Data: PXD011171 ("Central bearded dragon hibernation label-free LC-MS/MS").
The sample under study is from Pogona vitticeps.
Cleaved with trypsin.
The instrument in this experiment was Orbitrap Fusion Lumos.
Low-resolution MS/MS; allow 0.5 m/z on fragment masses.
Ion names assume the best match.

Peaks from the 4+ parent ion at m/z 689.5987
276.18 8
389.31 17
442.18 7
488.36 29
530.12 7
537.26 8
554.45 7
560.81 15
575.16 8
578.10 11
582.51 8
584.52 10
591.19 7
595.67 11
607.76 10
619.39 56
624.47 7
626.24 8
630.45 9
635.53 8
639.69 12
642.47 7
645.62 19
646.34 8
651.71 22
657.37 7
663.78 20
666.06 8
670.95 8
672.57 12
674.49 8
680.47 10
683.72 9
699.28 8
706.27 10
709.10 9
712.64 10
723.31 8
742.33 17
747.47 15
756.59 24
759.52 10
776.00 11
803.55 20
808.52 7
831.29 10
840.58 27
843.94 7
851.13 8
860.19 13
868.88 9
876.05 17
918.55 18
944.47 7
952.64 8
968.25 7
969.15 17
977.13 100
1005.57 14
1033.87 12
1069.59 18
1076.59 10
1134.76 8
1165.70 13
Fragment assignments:
- y2, 276.18
- y3, 389.31
- y4, 488.36
- y5, 619.39
- a7, 646.34
- b7, 674.49
- b15-H2O^2+, 747.47
- b15^2+, 756.59
- y7, 803.55
- b17^2+, 840.58
- b18^2+, 876.05
- y8, 918.55
- b20^2+, 977.13
- y9, 1005.57
- b21^2+, 1033.87
- y10, 1076.59
- b23^2+, 1134.76
Suggested sequence: M(ox)SPASIAAKHGEEVSPAASDLAMVLTR (confidence 0.99)
Formula: C116H195N33O40S2 | Mass error: -0.9 ppm | Share of listed intensity explained: 45% | Bonds covered: 11 of 26 | From protein: Protein MTSS 2 isoform X1 (MTSS2, A0ABM5ETM4) | Residues: 393-419 | Taxon: Pogona vitticeps | Measured neutral mass: 2754.366 Da